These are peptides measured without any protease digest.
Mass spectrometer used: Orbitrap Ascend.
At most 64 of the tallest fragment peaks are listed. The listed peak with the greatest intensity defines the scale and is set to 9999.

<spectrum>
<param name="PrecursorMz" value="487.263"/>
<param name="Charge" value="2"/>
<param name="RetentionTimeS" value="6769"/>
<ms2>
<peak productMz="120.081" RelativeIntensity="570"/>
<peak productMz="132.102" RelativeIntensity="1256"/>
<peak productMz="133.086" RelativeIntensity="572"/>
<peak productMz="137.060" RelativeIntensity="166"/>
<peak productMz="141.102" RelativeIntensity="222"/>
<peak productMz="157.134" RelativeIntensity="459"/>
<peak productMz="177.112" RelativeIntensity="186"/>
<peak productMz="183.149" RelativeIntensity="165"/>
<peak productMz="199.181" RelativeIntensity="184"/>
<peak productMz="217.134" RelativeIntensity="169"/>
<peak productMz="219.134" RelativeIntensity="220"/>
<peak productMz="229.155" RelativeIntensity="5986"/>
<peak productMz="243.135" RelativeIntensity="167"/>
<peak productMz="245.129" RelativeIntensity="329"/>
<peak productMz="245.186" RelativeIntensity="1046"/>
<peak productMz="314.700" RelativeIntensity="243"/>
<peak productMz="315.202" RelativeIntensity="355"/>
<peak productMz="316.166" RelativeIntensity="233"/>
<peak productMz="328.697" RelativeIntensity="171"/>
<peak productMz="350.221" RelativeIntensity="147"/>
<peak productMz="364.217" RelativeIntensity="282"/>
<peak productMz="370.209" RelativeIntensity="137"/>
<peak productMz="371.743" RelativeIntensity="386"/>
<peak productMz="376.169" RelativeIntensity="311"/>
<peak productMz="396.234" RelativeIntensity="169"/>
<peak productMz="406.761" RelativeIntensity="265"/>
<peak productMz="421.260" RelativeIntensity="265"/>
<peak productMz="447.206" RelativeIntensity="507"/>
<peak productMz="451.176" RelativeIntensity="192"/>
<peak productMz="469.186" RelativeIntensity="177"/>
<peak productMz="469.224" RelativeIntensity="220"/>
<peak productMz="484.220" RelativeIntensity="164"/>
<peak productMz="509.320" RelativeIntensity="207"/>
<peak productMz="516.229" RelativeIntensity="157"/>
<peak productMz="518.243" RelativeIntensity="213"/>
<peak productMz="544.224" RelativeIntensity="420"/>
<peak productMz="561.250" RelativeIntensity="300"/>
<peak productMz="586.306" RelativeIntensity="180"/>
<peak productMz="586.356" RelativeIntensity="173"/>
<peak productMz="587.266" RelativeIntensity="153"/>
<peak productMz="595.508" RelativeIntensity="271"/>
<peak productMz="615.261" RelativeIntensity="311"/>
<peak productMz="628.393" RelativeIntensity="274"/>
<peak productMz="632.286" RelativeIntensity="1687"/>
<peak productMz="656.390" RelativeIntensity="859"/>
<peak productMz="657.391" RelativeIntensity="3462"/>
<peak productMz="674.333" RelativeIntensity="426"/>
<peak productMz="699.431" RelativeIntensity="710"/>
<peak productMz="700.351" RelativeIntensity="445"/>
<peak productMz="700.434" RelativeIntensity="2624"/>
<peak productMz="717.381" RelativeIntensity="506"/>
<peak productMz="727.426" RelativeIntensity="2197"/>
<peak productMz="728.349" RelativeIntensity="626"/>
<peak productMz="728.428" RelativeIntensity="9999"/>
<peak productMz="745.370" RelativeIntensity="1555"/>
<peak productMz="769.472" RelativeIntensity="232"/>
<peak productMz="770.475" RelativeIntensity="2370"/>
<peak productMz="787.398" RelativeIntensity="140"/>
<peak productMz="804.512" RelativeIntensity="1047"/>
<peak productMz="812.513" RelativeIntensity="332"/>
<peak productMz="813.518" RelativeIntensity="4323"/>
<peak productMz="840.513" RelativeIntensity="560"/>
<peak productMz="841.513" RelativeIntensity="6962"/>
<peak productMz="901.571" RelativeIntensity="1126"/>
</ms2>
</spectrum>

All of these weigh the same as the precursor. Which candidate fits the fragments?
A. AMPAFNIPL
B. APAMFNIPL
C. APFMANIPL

C

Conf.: 0.99
Assignments: y1 (132.102) | y2 (229.155) | b3 (316.166) | b4 (447.206) | b5 (518.243) | b6 (632.286) | b7 (745.370) | b6-NH3 (615.261) | b7-NH3 (728.349) | a2 (141.102) | PFM internal (376.169) | PFMAN internal (561.250) | PFMANI internal (674.333) | imm(F) (120.081)
Probably mixed in: APARLFALL/2 at m/z 486.31, with y2 (245.186) | b4 (396.234) | b5 (509.320) | b6 (656.390) | b7 (727.426) | b8 (840.513)